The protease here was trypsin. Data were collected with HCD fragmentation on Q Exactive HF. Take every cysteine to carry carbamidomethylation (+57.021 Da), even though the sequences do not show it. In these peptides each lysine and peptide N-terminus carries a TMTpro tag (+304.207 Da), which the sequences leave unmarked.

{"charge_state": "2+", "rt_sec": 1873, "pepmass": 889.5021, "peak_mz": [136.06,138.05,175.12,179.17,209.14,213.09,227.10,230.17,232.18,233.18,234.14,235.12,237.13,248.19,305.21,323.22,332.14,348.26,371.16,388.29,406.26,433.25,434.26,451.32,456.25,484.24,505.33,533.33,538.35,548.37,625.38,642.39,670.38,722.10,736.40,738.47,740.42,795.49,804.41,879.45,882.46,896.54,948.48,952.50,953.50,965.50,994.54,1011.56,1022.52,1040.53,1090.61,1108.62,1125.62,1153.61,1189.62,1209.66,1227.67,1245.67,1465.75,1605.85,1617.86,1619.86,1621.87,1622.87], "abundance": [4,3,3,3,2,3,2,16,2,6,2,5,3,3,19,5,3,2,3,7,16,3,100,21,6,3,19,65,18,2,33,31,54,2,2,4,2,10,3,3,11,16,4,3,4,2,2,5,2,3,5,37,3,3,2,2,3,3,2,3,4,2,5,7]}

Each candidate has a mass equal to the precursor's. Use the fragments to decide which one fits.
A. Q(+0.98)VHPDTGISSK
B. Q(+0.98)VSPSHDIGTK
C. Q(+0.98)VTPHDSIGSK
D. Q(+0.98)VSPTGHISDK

A, Q(+0.98)VHPDTGISSK. How many b and y ions match? 15 for A, 4 for B, 6 for C and 5 for D.

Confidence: 0.99
Assigned peaks: 209.14: int VH-CO | 213.09: int PD | 235.12: int HP | 237.13: int VH | 305.21: whole tag | 371.16: int PDTG | 406.26: a1 | 434.26: b1 | 451.32: y1 | 484.24: int PDTGI | 505.33: a2 | 533.33: b2 | 538.35: y2 | 625.38: y3 | 642.39: a3 | 670.38: b3 | 738.47: y4 | 795.49: y5 | 882.46: b5 | 896.54: y6 | 965.50: b6-H2O | 994.54: y7-NH3 | 1011.56: y7 | 1022.52: b7-H2O | 1040.53: b7 | 1090.61: y8-H2O | 1108.62: y8 | 1125.62: a8 | 1153.61: b8 | 1227.67: y9-H2O | 1245.67: y9